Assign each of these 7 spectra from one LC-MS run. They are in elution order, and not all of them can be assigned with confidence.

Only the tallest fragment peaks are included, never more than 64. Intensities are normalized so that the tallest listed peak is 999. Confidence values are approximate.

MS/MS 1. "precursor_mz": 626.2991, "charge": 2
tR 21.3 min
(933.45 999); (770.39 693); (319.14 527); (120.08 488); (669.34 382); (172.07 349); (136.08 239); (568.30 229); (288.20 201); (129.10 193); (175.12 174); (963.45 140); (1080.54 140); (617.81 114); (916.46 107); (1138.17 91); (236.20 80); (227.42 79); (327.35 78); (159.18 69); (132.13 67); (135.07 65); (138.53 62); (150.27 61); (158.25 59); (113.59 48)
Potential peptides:
1) NGFYTTNAHAR | 95%
Modified residues: none
Cleavages seen: 6 of 10
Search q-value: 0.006
Measured neutral mass: 1250.584 Da
Identified fragments: 175.12 -> y1, 568.30 -> y5, 669.34 -> y6, 770.39 -> y7, 933.45 -> y8, 172.07 -> b2, 319.14 -> b3, 120.08 -> imm F, 136.08 -> imm Y

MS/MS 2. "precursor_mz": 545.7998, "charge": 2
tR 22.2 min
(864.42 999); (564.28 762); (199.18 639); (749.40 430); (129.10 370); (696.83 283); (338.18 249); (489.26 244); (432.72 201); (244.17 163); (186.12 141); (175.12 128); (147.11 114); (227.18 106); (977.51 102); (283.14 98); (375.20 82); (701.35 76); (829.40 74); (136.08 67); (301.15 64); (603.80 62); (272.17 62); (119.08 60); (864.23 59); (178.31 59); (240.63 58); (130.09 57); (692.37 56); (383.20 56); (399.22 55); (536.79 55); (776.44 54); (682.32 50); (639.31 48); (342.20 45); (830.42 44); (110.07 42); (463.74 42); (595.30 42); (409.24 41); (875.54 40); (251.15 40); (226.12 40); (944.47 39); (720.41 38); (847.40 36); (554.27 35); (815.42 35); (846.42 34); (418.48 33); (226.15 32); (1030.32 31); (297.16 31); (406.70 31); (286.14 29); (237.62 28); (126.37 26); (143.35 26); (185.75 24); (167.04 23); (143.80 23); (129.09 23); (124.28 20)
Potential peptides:
1) IIDGKPEYR | 95%
Modified residues: none
Cleavages seen: 7 of 8
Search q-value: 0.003
Measured neutral mass: 1089.585 Da
Identified fragments: 175.12 -> y1, 338.18 -> y2, 564.28 -> y4, 692.37 -> y5, 749.40 -> y6, 375.20 -> y6²⁺, 864.42 -> y7, 432.72 -> y7²⁺, 977.51 -> y8, 489.26 -> y8²⁺, 227.18 -> b2, 342.20 -> b3, 399.22 -> b4, 846.42 -> y7-H2O, 847.40 -> y7-NH3, 199.18 -> a2, 536.79 -> precursor-H2O²⁺, 186.12 -> internal-GK, 226.15 -> internal-KP, 286.14 -> internal-IDG, 301.15 -> internal-DGK, 136.08 -> imm Y

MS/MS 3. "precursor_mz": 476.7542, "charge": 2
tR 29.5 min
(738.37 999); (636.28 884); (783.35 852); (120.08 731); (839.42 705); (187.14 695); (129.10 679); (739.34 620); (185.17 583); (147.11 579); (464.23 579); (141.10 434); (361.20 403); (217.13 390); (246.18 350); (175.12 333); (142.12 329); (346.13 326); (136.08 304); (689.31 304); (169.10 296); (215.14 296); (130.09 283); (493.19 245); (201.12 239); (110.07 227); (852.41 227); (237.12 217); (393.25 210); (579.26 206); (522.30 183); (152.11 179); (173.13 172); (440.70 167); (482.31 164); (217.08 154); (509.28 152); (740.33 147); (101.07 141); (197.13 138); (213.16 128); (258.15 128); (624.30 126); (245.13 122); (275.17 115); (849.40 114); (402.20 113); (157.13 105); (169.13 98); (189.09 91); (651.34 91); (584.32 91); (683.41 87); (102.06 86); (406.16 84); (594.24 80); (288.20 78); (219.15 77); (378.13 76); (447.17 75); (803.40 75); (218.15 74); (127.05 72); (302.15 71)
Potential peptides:
1) LTSEEFVK | 98%
Modified residues: none
Cleavages seen: 7 of 7
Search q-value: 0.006
Measured neutral mass: 951.494 Da
Identified fragments: 147.11 -> y1, 246.18 -> y2, 393.25 -> y3, 522.30 -> y4, 651.34 -> y5, 738.37 -> y6, 839.42 -> y7, 215.14 -> b2, 129.10 -> y1-H2O, 130.09 -> y1-NH3, 197.13 -> b2-H2O, 689.31 -> b6-H2O, 187.14 -> a2, 346.13 -> internal-SEE, 406.16 -> internal-EEF, 493.19 -> internal-SEEF, 102.06 -> imm E, 120.08 -> imm F

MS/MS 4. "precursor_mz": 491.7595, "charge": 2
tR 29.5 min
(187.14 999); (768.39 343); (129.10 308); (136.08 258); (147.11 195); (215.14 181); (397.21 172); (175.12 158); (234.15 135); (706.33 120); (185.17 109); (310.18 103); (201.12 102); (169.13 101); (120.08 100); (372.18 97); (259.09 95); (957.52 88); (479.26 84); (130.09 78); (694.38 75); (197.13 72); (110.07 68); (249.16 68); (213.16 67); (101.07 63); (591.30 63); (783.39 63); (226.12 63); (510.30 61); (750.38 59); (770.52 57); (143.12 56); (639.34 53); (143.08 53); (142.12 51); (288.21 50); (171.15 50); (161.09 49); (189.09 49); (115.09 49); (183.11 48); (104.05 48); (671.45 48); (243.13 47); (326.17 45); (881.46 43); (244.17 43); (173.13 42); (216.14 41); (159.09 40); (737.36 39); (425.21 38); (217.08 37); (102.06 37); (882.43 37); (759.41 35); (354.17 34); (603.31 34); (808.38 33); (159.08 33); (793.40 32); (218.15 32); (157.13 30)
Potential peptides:
1) TIEESIYK | 95%
Modified residues: none
Cleavages seen: 6 of 7
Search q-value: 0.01
Measured neutral mass: 981.504 Da
Identified fragments: 147.11 -> y1, 310.18 -> y2, 510.30 -> y4, 639.34 -> y5, 768.39 -> y6, 881.46 -> y7, 215.14 -> b2, 129.10 -> y1-H2O, 130.09 -> y1-NH3, 750.38 -> y6-H2O, 197.13 -> b2-H2O, 326.17 -> b3-H2O, 187.14 -> a2, 173.13 -> internal-SI-CO, 183.11 -> internal-SI-H2O, 189.09 -> internal-ES-CO, 201.12 -> internal-SI, 217.08 -> internal-ES, 243.13 -> internal-IE, 259.09 -> internal-EE, 354.17 -> internal-IEE-H2O, 372.18 -> internal-IEE, 102.06 -> imm E, 136.08 -> imm Y

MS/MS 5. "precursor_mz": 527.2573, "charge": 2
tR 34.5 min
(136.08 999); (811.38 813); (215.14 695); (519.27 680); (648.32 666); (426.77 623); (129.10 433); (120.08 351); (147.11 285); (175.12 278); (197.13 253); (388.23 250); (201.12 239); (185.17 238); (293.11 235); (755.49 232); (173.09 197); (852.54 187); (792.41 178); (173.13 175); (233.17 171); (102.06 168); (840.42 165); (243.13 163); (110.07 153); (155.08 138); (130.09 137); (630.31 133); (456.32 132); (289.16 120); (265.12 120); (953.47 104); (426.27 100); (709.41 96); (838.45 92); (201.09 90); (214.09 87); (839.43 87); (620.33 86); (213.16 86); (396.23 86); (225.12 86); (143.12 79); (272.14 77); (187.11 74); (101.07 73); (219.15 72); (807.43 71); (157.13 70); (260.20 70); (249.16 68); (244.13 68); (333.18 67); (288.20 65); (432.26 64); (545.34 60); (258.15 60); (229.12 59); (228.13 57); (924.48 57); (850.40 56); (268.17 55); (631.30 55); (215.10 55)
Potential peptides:
1) ELYEMVNR | 99%
Modified residues: none
Cleavages seen: 6 of 7
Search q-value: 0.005
Measured neutral mass: 1052.500 Da
Identified fragments: 175.12 -> y1, 289.16 -> y2, 388.23 -> y3, 519.27 -> y4, 648.32 -> y5, 811.38 -> y6, 243.13 -> b2, 272.14 -> y2-NH3, 630.31 -> y5-H2O, 631.30 -> y5-NH3, 225.12 -> b2-H2O, 102.06 -> a1, 215.14 -> a2, 265.12 -> internal-YE-CO, 293.11 -> internal-YE, 136.08 -> imm Y

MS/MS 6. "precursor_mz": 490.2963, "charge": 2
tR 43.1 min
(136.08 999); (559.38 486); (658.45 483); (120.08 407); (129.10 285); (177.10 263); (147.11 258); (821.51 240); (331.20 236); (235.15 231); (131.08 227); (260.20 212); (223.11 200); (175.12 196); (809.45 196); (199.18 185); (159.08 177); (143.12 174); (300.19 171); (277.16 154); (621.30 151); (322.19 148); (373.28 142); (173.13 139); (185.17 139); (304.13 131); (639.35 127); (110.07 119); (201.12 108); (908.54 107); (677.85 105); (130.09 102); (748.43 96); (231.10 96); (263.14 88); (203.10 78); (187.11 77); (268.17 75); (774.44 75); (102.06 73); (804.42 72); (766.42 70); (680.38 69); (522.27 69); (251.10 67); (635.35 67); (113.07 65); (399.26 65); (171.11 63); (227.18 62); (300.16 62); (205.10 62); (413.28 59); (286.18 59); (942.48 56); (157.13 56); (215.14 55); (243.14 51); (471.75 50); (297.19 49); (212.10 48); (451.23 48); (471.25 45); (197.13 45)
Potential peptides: no confident match
Measured neutral mass: 978.578 Da

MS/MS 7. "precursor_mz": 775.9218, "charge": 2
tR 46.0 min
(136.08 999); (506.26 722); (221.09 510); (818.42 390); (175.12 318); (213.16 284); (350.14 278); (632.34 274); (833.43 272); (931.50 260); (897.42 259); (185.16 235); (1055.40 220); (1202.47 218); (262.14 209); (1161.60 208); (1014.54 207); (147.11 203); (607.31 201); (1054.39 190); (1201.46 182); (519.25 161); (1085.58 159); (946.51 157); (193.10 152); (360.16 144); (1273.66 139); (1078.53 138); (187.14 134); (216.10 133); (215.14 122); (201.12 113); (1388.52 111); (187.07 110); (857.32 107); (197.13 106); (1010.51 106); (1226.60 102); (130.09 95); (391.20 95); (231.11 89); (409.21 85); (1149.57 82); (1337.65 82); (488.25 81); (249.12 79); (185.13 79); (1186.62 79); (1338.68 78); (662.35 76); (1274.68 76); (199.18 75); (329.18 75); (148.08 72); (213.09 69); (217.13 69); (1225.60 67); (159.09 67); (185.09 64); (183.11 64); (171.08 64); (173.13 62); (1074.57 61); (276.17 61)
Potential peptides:
1) VLISQIGNAM(+15.99)GYIR | 60%
Measured neutral mass: 1549.829 Da
Identified fragments: 175.12 -> y1, 897.42 -> y8, 1010.51 -> y9, 1225.60 -> y11, 1338.68 -> y12, 213.16 -> b2, 833.43 -> y8-CH4SO, 946.51 -> y9-CH4SO, 1074.57 -> y10-CH4SO, 1161.60 -> y11-CH4SO, 185.16 -> a2, 329.18 -> internal-ISQ, 136.08 -> imm Y, 1226.60 -> y11+i

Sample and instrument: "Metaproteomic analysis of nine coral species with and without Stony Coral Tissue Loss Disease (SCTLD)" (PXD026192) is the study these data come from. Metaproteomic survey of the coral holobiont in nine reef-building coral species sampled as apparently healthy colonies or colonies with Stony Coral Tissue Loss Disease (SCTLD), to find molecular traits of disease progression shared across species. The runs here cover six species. Coral skeleton with tissue was lysed in 5% SDS by brushing and tip sonication, then reduced (DTT), alkylated (CAA) and trypsin-digested on micro S-traps; label-free bottom-up LC-MS/MS on an Orbitrap Fusion Lumos. Sample conditions: organism: Pseudodiploria clivosa; material: coral nubbin (tissue with skeleton). Protease used: trypsin. Which instrument? Orbitrap Fusion Lumos.